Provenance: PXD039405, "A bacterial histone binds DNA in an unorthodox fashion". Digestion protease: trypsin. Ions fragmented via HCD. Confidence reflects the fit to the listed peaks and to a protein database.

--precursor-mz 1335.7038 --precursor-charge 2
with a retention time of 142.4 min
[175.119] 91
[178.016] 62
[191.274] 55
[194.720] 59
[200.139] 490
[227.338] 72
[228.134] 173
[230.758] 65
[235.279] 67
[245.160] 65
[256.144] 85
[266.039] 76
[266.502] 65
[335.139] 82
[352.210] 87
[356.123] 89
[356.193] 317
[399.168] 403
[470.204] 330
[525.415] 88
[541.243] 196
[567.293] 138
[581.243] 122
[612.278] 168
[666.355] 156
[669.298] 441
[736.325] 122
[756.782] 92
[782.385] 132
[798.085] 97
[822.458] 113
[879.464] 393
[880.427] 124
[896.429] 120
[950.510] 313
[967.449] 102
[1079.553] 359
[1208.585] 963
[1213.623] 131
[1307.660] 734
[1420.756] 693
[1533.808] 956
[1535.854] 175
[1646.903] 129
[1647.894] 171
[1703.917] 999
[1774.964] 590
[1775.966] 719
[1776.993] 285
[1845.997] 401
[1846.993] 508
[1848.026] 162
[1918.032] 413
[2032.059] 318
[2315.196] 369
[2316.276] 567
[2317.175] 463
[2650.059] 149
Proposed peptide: NIQPWDAAAGILLVEEAGGVVQTYR [confident]
Formula: C120H188N32O37
Theoretical neutral mass: 2669.3813 Da
Mass error: +4.4 ppm
Share of listed intensity explained: 73%
Bond coverage: 18 of 24
Protein match: Inositol-1-monophosphatase (B9G79_02775, A0A1Z3N521)
Organism: Bdellovibrio bacteriovorus
Order taken from the database: N1-I2, P4-W5, D6-A7, G19-V20, Q22-Y24
Explained peaks:
175.12	y1
200.14	a2
228.13	b2
356.19	b3
399.17	int. PWD
470.20	int. PWDA
541.24	int. PWDAA
567.29	y4
612.28	int. PWDAAA
666.36	y5
822.46	y7
879.46	y8
896.43	b8
950.51	y9
967.45	b9
1079.55	y10
1208.59	y11
1213.62	y23-NH3++
1307.66	y12
1420.76	y13
1533.81	y14
1646.90	y15
1647.89	y15 13C
1703.92	y16
1774.96	y17
1775.97	y17 13C
1846.00	y18
1846.99	y18 13C
2032.06	y20
2315.20	y22